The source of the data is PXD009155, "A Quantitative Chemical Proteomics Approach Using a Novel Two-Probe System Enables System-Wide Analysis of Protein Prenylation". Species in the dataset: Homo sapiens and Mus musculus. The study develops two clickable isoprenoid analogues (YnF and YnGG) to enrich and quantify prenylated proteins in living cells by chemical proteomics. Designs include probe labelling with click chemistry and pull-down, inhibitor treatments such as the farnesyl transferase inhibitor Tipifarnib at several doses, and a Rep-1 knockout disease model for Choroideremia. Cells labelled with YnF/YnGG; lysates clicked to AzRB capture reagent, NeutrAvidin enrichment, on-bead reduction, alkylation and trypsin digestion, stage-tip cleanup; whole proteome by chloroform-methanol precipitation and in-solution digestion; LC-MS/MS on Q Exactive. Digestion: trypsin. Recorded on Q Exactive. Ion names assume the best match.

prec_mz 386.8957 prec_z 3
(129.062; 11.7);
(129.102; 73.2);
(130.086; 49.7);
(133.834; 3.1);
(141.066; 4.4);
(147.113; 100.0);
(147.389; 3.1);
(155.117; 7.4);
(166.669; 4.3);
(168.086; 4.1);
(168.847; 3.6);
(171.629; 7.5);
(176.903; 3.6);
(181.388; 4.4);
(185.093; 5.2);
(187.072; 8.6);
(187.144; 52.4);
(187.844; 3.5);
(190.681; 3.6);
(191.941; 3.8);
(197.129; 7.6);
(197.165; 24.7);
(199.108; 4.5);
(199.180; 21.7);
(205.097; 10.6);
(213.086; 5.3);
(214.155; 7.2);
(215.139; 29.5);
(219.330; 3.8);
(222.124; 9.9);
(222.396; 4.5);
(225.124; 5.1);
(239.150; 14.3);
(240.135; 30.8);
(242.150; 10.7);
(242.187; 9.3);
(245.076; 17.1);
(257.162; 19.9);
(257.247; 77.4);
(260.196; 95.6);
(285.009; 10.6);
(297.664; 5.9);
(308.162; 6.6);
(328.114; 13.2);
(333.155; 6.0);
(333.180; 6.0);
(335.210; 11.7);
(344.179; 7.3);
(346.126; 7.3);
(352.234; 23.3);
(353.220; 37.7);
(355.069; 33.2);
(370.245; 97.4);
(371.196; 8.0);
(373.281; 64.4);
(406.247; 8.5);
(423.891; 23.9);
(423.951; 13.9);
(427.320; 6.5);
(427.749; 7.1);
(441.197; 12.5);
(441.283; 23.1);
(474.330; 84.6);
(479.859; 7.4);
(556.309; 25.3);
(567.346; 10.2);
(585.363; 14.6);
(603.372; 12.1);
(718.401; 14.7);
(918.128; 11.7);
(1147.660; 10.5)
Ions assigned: 147.113 y1, 260.196 y2, 373.281 y3, 187.144 y3 2+, 474.330 y4, 603.372 y5, 718.401 y6, 257.162 b2, 370.245 b3, 441.283 b4, 556.309 b5, 129.102 y1-H2O, 130.086 y1-NH3, 242.187 y2-H2O, 585.363 y5-H2O, 239.150 b2-H2O, 240.135 b2-NH3, 352.234 b3-H2O, 353.220 b3-NH3, 187.072 int(AD), 197.129 int(TL-H2O), 214.155 int(QL-CO), 215.139 int(TL), 242.150 int(QL), 245.076 int(DE), 328.114 int(DET-H2O), 344.179 int(ETL), 346.126 int(DET)
Proposed peptide: KQLADETLLK
Estimated confidence: 99%
Monoisotopic mass: 1157.6656 Da | Precursor error: -0.3 ppm | Intensity explained: 68% | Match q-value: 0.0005 | Measured neutral mass: 1157.665 Da | Residues whose order the peaks leave open: K1-Q2